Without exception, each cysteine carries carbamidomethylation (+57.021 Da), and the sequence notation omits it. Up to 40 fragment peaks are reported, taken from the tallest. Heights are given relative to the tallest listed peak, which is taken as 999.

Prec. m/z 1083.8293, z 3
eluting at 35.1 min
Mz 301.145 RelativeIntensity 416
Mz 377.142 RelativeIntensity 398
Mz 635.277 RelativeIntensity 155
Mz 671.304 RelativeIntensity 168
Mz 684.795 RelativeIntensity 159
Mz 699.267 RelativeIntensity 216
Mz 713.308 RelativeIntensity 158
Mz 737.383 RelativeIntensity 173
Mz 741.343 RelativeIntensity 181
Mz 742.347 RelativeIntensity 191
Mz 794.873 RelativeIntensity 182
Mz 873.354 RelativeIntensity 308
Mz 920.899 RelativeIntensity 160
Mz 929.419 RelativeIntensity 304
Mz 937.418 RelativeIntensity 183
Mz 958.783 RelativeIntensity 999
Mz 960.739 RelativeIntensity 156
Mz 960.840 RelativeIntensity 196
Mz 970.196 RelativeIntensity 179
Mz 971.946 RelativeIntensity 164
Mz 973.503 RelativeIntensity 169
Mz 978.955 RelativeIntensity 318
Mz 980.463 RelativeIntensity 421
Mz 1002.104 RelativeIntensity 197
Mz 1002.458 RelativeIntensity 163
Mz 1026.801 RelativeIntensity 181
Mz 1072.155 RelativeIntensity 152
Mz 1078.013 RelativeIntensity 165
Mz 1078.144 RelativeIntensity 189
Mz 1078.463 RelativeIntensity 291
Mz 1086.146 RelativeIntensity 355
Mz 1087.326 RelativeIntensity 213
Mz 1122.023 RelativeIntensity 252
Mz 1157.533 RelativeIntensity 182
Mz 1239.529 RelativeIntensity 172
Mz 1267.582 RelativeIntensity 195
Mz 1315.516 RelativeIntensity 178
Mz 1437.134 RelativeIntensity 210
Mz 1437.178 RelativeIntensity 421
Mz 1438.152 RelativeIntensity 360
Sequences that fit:
* SSAMPQNYQDSLGHEVIVNNQCSTNSLQK | tentative, 60%
Precursor neutral mass: 3248.466 Da
What each peak is:
mz,ion
377.142,b(4)
699.267,b(7)-17
920.899,b(17)-17^2
929.419,b(17)^2
937.418,y(8)
978.955,b(18)^2
1078.144,prec-17^3
1122.023,y(20)^2
1267.582,y(22)^2
1437.178,y(25)^2

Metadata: Recorded for this sample: organism: Macaca fascicularis; material: sperm. The enzyme used for digestion was trypsin. The instrument used was timsTOF Pro.